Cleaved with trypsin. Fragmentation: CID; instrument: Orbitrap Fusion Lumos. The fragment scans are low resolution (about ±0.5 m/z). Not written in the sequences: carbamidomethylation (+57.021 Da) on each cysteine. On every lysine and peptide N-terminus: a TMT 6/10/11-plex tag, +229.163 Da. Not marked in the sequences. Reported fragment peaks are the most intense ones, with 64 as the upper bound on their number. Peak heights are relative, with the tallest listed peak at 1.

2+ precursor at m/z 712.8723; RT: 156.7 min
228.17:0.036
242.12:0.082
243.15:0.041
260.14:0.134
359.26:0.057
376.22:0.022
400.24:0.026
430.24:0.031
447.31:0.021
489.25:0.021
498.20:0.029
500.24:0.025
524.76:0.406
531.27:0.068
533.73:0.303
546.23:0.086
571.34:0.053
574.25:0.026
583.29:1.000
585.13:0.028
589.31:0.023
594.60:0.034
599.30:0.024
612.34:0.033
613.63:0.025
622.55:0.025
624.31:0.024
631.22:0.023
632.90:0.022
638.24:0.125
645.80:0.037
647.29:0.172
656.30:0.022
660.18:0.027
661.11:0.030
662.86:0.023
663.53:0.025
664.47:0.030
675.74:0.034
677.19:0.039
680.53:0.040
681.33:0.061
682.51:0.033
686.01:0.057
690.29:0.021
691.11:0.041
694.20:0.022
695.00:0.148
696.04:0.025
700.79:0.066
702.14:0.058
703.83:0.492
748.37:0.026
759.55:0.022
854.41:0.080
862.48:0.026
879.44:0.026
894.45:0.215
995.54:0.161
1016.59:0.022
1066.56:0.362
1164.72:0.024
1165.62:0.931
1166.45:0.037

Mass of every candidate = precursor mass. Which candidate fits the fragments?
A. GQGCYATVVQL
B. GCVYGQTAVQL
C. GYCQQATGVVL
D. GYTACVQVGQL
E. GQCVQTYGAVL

B: GCVYGQTAVQL. b and y ions matched to peaks: 4 for A, 11 for B, 0 for C, 3 for D and 2 for E.

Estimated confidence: secure, 99%
Peak annotations: {"260.14": "y_2", "359.26": "y_3", "430.24": "y_4", "531.27": "y_5", "879.44": "y_8", "447.31": "b_2", "546.23": "b_3", "894.45": "b_6", "995.54": "b_7", "1066.56": "b_8", "1165.62": "b_9", "242.12": "y_2-H2O", "862.48": "y_8-NH3", "748.37": "b_5-H2O", "681.33": "a_4", "703.83": "p-H2O++", "1166.45": "b_9 M+1"}